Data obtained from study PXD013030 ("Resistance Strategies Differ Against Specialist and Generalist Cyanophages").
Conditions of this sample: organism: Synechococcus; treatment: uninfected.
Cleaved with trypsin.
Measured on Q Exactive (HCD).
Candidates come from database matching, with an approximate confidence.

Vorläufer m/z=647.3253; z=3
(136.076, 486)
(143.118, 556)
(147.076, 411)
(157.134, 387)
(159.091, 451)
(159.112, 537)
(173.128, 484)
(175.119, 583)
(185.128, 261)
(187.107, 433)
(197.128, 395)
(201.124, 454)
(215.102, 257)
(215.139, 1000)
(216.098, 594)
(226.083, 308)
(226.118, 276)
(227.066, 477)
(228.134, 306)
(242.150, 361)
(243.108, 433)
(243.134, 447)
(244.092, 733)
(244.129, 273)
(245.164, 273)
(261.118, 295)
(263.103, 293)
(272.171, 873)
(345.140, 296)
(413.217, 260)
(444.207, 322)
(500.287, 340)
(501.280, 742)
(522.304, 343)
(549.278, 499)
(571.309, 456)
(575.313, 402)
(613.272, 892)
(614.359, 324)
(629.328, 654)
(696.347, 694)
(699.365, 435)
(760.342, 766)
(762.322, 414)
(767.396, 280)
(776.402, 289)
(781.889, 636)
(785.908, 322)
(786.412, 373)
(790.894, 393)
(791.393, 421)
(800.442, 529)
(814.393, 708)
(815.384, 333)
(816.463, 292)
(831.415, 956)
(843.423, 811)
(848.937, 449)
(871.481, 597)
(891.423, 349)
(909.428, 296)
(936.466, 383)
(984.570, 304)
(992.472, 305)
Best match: EIKFEFDTVDKLDVQN
Est. probability: 0.90
Close rivals: none in contention
PTMs: none; Elemental formula: C87H134N20O30; Theoretical neutral mass: 1938.9575 Da; Precursor mass error: -1.8 ppm; Residues whose order the peaks leave open: E1-I2, K3-D7, T8-V9, D10-D13, Q15-N16
Marked peaks:
261.118 y2 +QN
831.415 y7
243.134 b2 +EI
909.428 b7
790.894 b13++
243.108 y2-H2O
244.092 y2-NH3
699.365 y6-NH3
814.393 y7-NH3
500.287 b4-H2O
629.328 b5-H2O
776.402 b6-H2O
891.423 b7-H2O
992.472 b8-H2O
781.889 b13-H2O++
215.139 a2
791.393 b13++ isotope